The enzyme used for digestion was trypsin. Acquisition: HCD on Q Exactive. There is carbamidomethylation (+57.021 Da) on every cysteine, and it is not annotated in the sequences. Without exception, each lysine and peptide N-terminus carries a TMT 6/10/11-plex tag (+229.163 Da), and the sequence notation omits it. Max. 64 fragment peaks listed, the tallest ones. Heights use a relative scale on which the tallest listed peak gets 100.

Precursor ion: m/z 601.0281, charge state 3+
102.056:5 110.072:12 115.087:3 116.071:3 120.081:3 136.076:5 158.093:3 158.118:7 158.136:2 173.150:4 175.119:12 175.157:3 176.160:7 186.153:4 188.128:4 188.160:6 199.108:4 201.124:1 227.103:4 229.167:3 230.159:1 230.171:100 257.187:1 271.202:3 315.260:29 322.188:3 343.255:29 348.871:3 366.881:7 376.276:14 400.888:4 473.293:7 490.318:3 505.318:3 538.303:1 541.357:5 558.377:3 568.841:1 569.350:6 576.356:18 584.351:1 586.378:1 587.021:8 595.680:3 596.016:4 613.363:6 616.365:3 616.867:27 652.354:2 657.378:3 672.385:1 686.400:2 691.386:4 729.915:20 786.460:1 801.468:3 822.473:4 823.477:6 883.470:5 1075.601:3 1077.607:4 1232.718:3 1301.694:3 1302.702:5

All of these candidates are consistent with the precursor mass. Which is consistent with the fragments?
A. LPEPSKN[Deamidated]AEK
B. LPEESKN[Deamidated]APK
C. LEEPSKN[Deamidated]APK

Result: A, LPEPSKN[Deamidated]AEK. Matches among the b and y ions: 10 for A, 6 for B and 3 for C.

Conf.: 99%
Peak assignments: 376.276 [y1] | 505.318 [y2] | 576.356 [y3] | 691.386 [y4] | 1232.718 [y7] | 616.867 [y7++] | 729.915 [y9++] | 343.255 [b1] | 569.350 [b3] | 613.363 [b7++] | 672.385 [y8-H2O++] | 315.260 [a1] | 541.357 [a3] | 657.378 [PSKN[Deamidated] internal] | 883.470 [PEPSKN[Deamidated] internal] | 102.056 [imm E] | 230.171 [cleaved tag]